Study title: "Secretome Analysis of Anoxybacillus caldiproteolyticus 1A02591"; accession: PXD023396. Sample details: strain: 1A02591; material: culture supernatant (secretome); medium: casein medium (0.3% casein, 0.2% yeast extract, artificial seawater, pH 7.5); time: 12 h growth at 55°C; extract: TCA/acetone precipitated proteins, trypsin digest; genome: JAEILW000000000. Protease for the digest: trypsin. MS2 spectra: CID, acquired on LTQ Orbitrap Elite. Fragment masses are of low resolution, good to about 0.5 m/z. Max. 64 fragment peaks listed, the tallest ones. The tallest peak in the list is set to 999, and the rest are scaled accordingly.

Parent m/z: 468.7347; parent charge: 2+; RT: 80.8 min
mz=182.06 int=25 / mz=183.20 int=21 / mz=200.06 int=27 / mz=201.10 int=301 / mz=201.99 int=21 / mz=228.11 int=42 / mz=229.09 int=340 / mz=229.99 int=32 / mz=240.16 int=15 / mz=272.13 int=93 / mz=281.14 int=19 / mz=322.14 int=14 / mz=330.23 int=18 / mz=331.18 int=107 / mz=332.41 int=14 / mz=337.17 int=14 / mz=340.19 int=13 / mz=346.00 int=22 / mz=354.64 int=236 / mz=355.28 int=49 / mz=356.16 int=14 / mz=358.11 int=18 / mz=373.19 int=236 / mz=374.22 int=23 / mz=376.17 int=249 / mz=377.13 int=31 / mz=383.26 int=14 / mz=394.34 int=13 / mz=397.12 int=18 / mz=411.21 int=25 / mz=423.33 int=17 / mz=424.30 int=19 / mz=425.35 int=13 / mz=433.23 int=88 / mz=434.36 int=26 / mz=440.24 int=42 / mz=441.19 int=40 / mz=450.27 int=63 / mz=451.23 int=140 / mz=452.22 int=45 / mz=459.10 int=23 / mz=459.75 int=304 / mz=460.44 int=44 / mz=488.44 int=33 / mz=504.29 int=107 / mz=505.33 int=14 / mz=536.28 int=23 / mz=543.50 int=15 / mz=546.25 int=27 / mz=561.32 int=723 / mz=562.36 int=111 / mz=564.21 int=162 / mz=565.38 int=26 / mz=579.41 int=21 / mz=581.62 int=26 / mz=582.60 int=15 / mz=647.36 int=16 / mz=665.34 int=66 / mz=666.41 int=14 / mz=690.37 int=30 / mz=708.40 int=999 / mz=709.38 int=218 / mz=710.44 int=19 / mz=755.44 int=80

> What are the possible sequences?
1) DLFGMTPR (confidence 0.99)

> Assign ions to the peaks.
201.10 [a2], 229.09 [b2], 272.13 [y2], 354.64 [y6^2], 373.19 [y3], 374.22 [y3+i], 376.17 [b3], 377.13 [b3+i], 411.21 [y7^2], 433.23 [b4], 434.36 [b4+i], 459.75 [precursor-18^2], 504.29 [y4], 505.33 [y4+i], 536.28 [a5], 546.25 [b5-18], 561.32 [y5], 562.36 [y5+i], 564.21 [b5], 565.38 [b5+i], 665.34 [b6], 666.41 [b6+i], 690.37 [y6-18], 708.40 [y6], 709.38 [y6+i]

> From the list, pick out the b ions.
b2, b3, b4, b5 and b6.

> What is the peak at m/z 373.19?
m/z: 373.19 | Ion: y3 | Description: the last 3 residues (TPR), charge 1+